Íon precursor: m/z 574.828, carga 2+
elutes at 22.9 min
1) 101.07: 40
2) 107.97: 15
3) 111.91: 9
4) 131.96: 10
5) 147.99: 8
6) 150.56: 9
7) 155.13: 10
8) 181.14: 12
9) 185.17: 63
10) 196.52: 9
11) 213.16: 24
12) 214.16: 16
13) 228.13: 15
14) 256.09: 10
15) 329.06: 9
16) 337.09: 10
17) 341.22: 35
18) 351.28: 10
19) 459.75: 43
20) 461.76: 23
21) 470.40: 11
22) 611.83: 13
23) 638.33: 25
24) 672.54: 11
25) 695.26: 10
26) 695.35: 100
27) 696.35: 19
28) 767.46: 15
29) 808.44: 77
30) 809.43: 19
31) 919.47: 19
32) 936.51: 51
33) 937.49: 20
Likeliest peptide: IVQLGGSNAQR(+6)
P(correct): 99%
Elemental formula: C41[13C]6H83N17O16 | Matched intensity: 65% | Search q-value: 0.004 | Observed mass: 1147.641 Da | Order not fixed by the main ion series: I1-V2, G6-Q10
Fragment annotation:
- 695.35: y7
- 808.44: y8
- 185.17: a2
- 936.51: y9
- 459.75: y9-H2O++
- 101.07: Imm-Q
- 341.22: b3
- 638.33: y6
- 213.16: b2
- 919.47: y9-NH3
- 228.13: internal-VQ
- 181.14: y1

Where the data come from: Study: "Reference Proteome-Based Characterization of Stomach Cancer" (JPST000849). Source species: Homo sapiens. Sample conditions: strain: MKN-74; material: cells; health: stomach cancer; fraction: fraction 7. Proteins were proteolysed with trypsin. The instrument in this experiment was Q Exactive; ions were fragmented by HCD.